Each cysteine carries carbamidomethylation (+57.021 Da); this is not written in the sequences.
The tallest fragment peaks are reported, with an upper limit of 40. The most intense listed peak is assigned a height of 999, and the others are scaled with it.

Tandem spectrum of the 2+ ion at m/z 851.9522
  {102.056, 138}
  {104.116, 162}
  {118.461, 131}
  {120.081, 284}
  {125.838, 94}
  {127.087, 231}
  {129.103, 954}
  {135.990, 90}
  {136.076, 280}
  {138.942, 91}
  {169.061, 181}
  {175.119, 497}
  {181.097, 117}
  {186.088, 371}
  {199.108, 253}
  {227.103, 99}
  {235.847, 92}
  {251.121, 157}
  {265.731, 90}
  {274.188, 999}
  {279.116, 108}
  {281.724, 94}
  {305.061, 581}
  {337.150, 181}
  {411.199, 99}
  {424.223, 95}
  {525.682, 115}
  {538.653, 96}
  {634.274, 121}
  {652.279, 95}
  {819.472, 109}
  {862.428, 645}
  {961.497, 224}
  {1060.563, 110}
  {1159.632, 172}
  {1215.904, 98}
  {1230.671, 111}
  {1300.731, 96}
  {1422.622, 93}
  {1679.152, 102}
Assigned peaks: 102.056 a1 | 175.119 y1 | 274.188 y2 | 862.428 y8 | 961.497 y9 | 1060.563 y10 | 1159.632 y11 | 1230.671 y12
Assignment: ENKTAVVVGTVTDDVR - fairly high, 90%
Calculated mass: 1701.8897 Da; Mass error: +0.1 ppm; Matched intensity: 33%; Bonds covered: 7 of 15; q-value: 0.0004; Neutral mass: 1701.890 Da; Order not fixed by the main ion series: E1-T4, G9-D14

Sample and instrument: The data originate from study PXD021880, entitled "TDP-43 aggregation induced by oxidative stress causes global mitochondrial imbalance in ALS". The biological source of the sample is Mus musculus. The digest was prepared with trypsin. Mass spectrometer: Q Exactive HF. These are deconvoluted peaks, so an ion of higher charge, the precursor included, can appear at its 1+ m/z.